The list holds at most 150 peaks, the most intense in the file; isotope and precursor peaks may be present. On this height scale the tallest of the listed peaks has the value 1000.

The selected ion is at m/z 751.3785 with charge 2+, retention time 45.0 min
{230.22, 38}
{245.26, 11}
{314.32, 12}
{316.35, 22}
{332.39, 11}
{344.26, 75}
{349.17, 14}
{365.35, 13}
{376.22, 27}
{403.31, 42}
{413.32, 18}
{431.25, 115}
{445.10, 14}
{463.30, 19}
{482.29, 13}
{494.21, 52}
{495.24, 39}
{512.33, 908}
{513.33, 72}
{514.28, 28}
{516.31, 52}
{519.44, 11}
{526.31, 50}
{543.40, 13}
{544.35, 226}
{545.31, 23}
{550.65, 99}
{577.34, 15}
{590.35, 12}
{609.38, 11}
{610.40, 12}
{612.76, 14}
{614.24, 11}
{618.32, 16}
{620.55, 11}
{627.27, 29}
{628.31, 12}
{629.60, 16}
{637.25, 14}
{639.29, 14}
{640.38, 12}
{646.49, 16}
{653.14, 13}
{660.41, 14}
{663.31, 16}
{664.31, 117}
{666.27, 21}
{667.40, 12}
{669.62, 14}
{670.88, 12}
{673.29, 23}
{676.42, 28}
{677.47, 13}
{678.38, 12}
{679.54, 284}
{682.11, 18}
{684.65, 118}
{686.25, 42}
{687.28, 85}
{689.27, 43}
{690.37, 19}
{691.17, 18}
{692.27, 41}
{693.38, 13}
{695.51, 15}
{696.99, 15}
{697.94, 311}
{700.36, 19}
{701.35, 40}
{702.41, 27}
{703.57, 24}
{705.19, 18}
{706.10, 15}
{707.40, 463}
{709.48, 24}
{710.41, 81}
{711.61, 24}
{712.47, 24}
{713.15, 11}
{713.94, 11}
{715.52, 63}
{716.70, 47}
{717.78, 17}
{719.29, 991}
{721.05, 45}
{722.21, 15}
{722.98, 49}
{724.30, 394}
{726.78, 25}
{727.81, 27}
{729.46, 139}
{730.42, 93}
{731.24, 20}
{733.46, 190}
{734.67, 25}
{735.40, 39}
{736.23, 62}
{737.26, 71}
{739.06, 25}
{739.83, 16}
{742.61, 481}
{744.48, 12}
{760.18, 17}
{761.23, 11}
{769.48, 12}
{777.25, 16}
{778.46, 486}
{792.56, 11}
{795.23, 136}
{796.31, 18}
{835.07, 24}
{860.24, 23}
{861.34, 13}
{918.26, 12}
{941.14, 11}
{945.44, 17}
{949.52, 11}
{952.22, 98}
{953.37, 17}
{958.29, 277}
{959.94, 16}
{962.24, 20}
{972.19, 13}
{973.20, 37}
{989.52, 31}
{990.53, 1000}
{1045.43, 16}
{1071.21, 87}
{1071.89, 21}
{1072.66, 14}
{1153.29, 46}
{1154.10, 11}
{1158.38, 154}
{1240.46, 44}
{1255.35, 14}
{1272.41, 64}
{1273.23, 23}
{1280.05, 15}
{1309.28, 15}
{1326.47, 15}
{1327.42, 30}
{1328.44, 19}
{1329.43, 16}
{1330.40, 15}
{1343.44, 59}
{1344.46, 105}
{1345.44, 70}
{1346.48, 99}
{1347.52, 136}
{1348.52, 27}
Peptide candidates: {"(+229.16)-NSLYAPDYSSR": "very strong, 99%"}
Mods: a TMT 6/10/11-plex tag on the N-terminus
Formula: C63[13C]4H101N16[15N]O22
Theoretical neutral mass: 1500.7412 Da
Mass error: +0.9 ppm
Matched intensity: 51%
Bond coverage: 7 of 10
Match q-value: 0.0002
Taxon: Homo sapiens
Measured neutral mass: 1500.742 Da
Fragment assignments:
| m/z | ion |
|---|---|
| 316.35 | a1 |
| 344.26 | b1 |
| 403.31 | a2 |
| 431.25 | b2 |
| 494.21 | y4-H2O |
| 512.33 | y4 |
| 513.33 | y4 isotope |
| 516.31 | a3 |
| 526.31 | b3-H2O |
| 544.35 | b3 |
| 545.31 | b3 isotope |
| 627.27 | y5 |
| 628.31 | y5 isotope |
| 679.54 | a4 |
| 707.40 | b4 |
| 724.30 | y6 |
| 742.61 | parent-H2O++ |
| 778.46 | b5 |
| 795.23 | y7 |
| 796.31 | y7 isotope |
| 958.29 | y8 |
| 990.53 | b7 |
| 1158.38 | y10 |

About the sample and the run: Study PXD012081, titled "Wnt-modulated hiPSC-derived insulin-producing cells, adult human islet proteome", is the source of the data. The origin of the sample is Homo sapiens. The sample: run type: fraction series; material: hiPSC-derived pancreatic endocrine cells and adult pancreatic islets (mixed in TMT pool); extract: basic pH reversed-phase peptide fraction. The sample was digested using trypsin. Run on Orbitrap Fusion, fragmented with CID. Fragment masses are of low resolution, good to about 0.5 m/z.